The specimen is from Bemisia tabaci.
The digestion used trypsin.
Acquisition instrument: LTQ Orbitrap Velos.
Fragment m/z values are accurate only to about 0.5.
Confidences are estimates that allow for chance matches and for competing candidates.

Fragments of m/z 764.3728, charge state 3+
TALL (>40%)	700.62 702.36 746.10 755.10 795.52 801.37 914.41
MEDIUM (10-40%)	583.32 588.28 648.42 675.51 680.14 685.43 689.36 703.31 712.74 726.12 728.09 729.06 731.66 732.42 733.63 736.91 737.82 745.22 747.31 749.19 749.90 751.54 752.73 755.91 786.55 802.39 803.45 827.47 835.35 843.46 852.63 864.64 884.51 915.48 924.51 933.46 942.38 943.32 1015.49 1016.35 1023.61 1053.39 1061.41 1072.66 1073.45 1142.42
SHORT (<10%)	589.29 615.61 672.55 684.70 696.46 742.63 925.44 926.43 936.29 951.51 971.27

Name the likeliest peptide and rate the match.
GKTSGQEFTM(ox)FFIVNPTENK (high, 99%)

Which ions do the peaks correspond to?
588.28 y5
589.29 y5 isotope
689.36 b12++
702.36 y6
703.31 y6 isotope
729.06 y12++
736.91 b13-H2O++
746.10 b13++
795.52 b14++
801.37 y7
835.35 b8
852.63 b15++
914.41 y8
915.48 y8 isotope
936.29 b9
951.51 b17++
1053.39 y18++
1061.41 y9

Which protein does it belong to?
Hexamerin (A0A2D0YV46), residues 733 to 752; number of other genes with the same peptide: 1.